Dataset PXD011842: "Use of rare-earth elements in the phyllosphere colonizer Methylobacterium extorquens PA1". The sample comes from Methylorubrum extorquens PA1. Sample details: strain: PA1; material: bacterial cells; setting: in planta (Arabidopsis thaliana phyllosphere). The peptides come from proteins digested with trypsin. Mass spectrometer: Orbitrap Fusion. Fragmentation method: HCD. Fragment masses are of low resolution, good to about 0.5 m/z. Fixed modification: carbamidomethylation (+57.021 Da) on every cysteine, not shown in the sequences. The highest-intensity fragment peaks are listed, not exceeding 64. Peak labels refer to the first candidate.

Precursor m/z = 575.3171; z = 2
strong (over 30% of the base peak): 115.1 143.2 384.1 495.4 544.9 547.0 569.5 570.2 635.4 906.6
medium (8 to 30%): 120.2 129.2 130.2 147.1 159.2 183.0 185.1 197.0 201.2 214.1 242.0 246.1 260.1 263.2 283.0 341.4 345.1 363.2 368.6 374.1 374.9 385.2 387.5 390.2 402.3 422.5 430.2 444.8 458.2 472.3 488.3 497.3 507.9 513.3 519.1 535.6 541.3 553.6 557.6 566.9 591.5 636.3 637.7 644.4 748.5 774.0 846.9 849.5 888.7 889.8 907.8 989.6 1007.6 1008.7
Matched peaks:
y1+ +K 147.1
y2+ +V 246.1
y4+ +NQ 488.3
y5+ +F 635.4
y6+ +I 748.5
y6++ 374.9
y7+ +T 849.5
y8+ +G 906.6
y9+ +T 1007.6
b1+ +(+43.01)-V 143.2
b4+ +TGT 402.3
y1-H2O+ 129.2
y1-NH3+ 130.2
y9-H2O+ 989.6
b5-H2O+ 497.3
b6-H2O+ 644.4
a1+ 115.1
imm F 120.2
y5+ M+1 636.3
y8+ M+1 907.8
y9+ M+1 1008.7
Candidates, best first:
- (+43.01)-VTGTIFNQVK 90%
PTMs: carbamylation on the N-terminus | Theoretical neutral mass: 1148.6190 Da | Mass error: +0.6 ppm | Explained intensity: 44% | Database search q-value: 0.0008 | Protein match: 30S ribosomal protein S1 (rpsA, A0A1S1P200)